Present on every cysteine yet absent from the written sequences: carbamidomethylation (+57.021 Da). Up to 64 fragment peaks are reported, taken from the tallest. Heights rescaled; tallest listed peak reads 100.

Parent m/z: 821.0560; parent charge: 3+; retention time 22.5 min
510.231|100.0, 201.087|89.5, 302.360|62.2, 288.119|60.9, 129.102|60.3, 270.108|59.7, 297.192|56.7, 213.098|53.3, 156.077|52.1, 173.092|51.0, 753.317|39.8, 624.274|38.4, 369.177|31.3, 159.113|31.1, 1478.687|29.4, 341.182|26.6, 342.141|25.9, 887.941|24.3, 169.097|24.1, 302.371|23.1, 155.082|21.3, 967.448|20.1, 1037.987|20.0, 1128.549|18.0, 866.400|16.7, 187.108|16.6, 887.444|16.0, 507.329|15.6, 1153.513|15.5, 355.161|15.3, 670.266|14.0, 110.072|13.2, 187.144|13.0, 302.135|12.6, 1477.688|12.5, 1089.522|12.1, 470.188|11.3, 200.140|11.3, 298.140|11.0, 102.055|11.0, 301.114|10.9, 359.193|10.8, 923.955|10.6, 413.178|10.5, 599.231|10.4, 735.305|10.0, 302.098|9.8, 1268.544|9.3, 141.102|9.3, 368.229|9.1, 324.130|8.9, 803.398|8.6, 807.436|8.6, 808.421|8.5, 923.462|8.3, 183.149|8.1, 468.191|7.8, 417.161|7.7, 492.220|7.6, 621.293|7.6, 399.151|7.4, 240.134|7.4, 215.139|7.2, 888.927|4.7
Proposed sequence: AESVNDAPAKPIN[+0.9840]GETIENPAEGH, probability 70%; AESVN[+0.9840]DAPAKPINGETIENPAEGH, probability 25%
The peaks do not settle the modification site.
From protein: ATP-dependent zinc metalloprotease FtsH (ftsH, A0AAN5T7W4)
Organism: Legionella pneumophila
Measured neutral mass: 2460.146 Da
Assignments under the best match: imm E (102.055), imm H (110.072), int. AP-CO (141.102), y1 (156.077), int. SV-CO (159.113), int. AP (169.097), a2 (173.092), int. SV (187.108), int. TI-CO (187.144), int. AK (200.140), b2 (201.087), y2 (213.098), int. TI (215.139), int. APA (240.134), b3-H2O (270.108), b3 (288.119), int. PAK (297.192), int. PAE (298.140), int. NDA (301.114), int. N[+0.9840]GE (302.098), y3-H2O (324.130), y3 (342.141), int. DAPA (355.161), int. APAK (368.229), b4-H2O (369.177), y4 (413.178), y5-H2O (492.220), int. PAKPI (507.329), y5 (510.231), b6-NH3 (599.231), y6 (624.274), b7-NH3 (670.266), y7-H2O (735.305), y7 (753.317), y8 (866.400), y17++ (887.941), y18++ (923.462), y9 (967.448), y20++ (1037.987), y11 (1153.513), y12 (1268.544), b15-NH3 (1477.688), y14 (1478.687)

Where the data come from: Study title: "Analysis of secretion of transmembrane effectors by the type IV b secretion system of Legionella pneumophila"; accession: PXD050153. Sample species: Legionella pneumophila. Sucrose gradient membrane fractionation into 12 fractions, optional 8 M urea extraction, SDS-PAGE, in-gel trypsin/chymotrypsin digestion; Easy-nLC 1200 reversed phase 57 or 87 min gradient, Q Exactive HF data-dependent HCD. The enzyme used for digestion was trypsin. Frag. method: HCD.